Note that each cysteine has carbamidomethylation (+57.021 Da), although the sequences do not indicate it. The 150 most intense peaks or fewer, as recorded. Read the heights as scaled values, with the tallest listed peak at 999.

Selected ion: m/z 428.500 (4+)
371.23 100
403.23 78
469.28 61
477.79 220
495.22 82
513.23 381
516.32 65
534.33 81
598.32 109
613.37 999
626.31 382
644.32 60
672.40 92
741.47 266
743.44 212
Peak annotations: 403.23 (y3), 613.37 (y5), 741.47 (y6), 371.23 (y6++), 477.79 (y8++), 534.33 (y9++), 644.32 (b6), 469.28 (y8-NH3++), 513.23 (b5-H2O), 626.31 (b6-H2O)
Best hit: ESAKDIINVKPLIDR
How sure: highly likely, 90%
Other possibilities: none in contention
PTMs: none
Elemental formula: C75H131N21O24
Theoretical neutral mass: 1709.9676 Da
Intensity explained: 82%
Bonds covered: 5 of 14
Precursor neutral mass: 1709.971 Da

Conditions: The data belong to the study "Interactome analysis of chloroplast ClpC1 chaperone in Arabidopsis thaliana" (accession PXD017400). Sample source (organism): Arabidopsis thaliana. Experimental condition: material: rosette leaf, StrepTactin affinity eluate. For digestion, trypsin was used. Measured on Q Exactive.